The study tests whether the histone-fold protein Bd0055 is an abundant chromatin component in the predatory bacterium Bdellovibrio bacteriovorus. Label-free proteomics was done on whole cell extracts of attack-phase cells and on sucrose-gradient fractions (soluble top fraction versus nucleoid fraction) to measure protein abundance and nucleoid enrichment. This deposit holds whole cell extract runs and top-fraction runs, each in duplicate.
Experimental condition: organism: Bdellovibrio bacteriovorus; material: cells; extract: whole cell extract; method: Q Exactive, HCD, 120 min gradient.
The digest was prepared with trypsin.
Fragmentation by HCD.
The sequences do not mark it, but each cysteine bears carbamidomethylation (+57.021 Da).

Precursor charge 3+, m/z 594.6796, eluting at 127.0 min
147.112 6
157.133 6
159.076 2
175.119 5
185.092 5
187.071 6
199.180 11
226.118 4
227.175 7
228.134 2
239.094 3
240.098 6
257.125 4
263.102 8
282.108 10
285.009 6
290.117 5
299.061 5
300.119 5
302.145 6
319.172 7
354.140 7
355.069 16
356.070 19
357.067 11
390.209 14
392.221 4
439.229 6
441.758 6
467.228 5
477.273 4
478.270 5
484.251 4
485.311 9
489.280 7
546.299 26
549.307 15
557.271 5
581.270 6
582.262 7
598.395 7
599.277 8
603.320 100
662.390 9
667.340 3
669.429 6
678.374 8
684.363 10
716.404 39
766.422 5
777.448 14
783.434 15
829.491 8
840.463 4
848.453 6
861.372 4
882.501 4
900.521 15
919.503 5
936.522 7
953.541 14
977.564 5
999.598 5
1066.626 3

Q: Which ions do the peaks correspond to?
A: 603.320 y7, 716.404 y8, 546.299 y6, 783.434 b7, 900.521 y10, 390.209 y4, 953.541 b9, 199.180 a2, 684.363 b6, 829.491 y9, 319.172 y3, 489.280 y5, 936.522 b9-NH3, 227.175 b2, 302.145 y3-NH3, 441.758 y10-H2O 2+, 175.119 y1, 999.598 y11, 882.501 b8, 667.340 b6-NH3, 1066.626 b10, 159.076 int(AS), 228.134 int(IGG)

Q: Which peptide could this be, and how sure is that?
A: LITQNNVVAIIGGVASGR
Reliability: near certain, 99%
Apparently also in the isolation window: QQNIDFDADALAM[Oxidation]ALK, charge 3, m/z 593.96; its peaks: 147.112 y1, 257.125 b2, 478.270 y4, 484.251 b4, 549.307 y5, 599.277 b5, 662.390 y6, 848.453 y8, 861.372 b7